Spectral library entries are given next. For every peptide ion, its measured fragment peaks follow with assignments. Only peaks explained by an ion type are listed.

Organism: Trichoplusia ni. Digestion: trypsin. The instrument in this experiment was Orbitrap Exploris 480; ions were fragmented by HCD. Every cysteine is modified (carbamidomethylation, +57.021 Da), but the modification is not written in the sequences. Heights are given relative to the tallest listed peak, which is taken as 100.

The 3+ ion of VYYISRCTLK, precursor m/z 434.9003
129.102|13.0 [y_1-H2O]
130.086|14.4 [y_1-NH3]
136.076|100.0 [Imm-Y]
147.113|17.4 [y_1]
235.144|29.1 [a_2]
249.159|13.6 [int. YI-CO]
260.196|3.2 [y_2]
263.138|4.2 [b_2]
277.155|2.3 [int. YI]
299.139|17.8 [int. YY-CO]
327.134|5.9 [int. YY]
382.707|3.5 [y_6²⁺]
439.249|9.2 [y_7²⁺]
505.218|1.9 [int. SRCT]
511.775|1.4 [y_8-H2O²⁺]
512.273|1.5 [y_8-NH3²⁺]
520.288|1.2 [int. YISR]
520.781|27.1 [y_8²⁺]
602.313|19.6 [y_9²⁺]
677.375|1.7 [y_5]
746.397|2.9 [y_6-H2O]
747.382|4.9 [y_6-NH3]
764.409|22.1 [y_6]
859.484|2.1 [y_7-H2O]
860.469|3.2 [y_7-NH3]
877.492|19.1 [y_7]
1040.555|4.8 [y_8]
Probability: 99%

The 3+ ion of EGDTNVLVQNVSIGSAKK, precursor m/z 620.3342
129.102|44.4 [y_1-H2O]
130.086|19.2 [y_1-NH3]
147.113|17.5 [y_1]
169.061|14.8 [b_2-H2O]
185.165|20.1 [int. VL-CO]
186.124|14.4 [int. NV-CO]
200.140|11.2 [int. AK]
213.160|21.4 [int. VL]
214.119|19.5 [int. NV]
216.098|13.8 [int. TN]
228.135|16.6 [int. VQ]
243.109|13.8 [int. QN]
275.208|8.8 [y_2]
284.087|16.1 [b_3-H2O]
315.166|8.6 [int. TNV]
342.176|14.9 [int. VQN]
346.244|9.2 [y_3]
385.135|27.6 [b_4-H2O]
433.276|10.2 [y_4]
490.297|40.8 [y_5]
499.179|15.6 [b_5-H2O]
507.293|10.8 [y_10-H2O²⁺]
507.784|24.2 [y_10-NH3²⁺]
516.297|15.2 [y_10²⁺]
517.191|8.2 [b_5]
565.831|13.4 [y_11²⁺]
598.247|47.9 [b_6-H2O]
603.383|27.8 [y_6]
616.255|19.9 [b_6]
622.373|31.6 [y_12²⁺]
671.904|8.4 [y_13²⁺]
672.406|16.6 [y_7-H2O]
690.414|100.0 [y_7]
711.330|13.9 [b_7-H2O]
728.925|8.5 [y_14²⁺]
729.343|13.7 [b_7]
789.481|25.6 [y_8]
903.523|47.7 [y_9]
1014.555|22.3 [y_10-NH3]
1031.585|41.1 [y_10]
1130.653|21.2 [y_11]
1243.740|10.5 [y_12]
Probability: 99%

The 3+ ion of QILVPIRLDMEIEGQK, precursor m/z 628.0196
129.102|19.5 [y_1-H2O]
130.086|8.4 [y_1-NH3]
147.113|16.9 [y_1]
169.133|4.0 [int. VP-CO]
186.087|3.9 [int. GQ]
197.128|17.9 [int. VP]
214.155|26.8 [a_2]
224.139|14.9 [b_2-H2O]
225.123|3.0 [b_2-NH3]
242.150|9.1 [b_2]
243.133|3.7 [int. EI]
258.144|5.1 [y_2-NH3]
315.166|4.3 [y_3-NH3]
332.193|15.9 [y_3]
337.223|13.2 [b_3-H2O]
338.207|14.5 [b_3-NH3]
355.234|4.3 [b_3]
436.292|5.9 [b_4-H2O]
443.226|3.2 [y_4-H2O]
461.235|6.4 [y_4]
515.822|3.3 [b_9-H2O²⁺]
574.318|5.2 [y_5]
595.355|6.3 [int. PIRLD]
622.016|16.7 [precursor-H2O³⁺]
622.352|24.7 [precursor-H2O³⁺ isotope]
645.867|9.0 [b_11-H2O²⁺]
666.350|3.6 [y_11²⁺]
706.364|7.7 [y_12-NH3²⁺]
714.879|100.0 [y_12²⁺]
755.905|3.4 [y_13-NH3²⁺]
764.413|17.8 [y_13²⁺]
766.929|4.7 [b_13-H2O²⁺]
795.439|3.0 [b_14-H2O²⁺]
812.447|4.0 [y_14-NH3²⁺]
820.955|39.3 [y_14²⁺]
834.403|6.2 [y_7]
877.502|3.6 [y_15²⁺]
878.004|4.7 [y_15²⁺ isotope]
1428.752|4.3 [y_12]
Probability: 99%

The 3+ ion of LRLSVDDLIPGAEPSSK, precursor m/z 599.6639
129.102|30.9 [y_1-H2O]
130.086|12.4 [y_1-NH3]
147.113|17.0 [y_1]
155.082|5.2 [int. PG]
226.119|6.3 [int. PGA]
234.145|5.5 [y_2]
355.160|13.4 [int. PGAE]
386.695|76.3 [y_8²⁺]
400.219|8.6 [b_7²⁺]
418.229|40.5 [y_4]
618.309|6.8 [y_6]
675.331|25.6 [y_7]
684.402|11.5 [b_6]
754.371|3.6 [y_8-H2O]
772.383|85.1 [y_8]
781.420|3.3 [b_7-H2O]
799.430|100.0 [b_7]
884.519|4.6 [a_8]
912.514|78.8 [b_8]
997.603|22.4 [a_9]
1025.598|23.9 [b_9]
Probability: 99%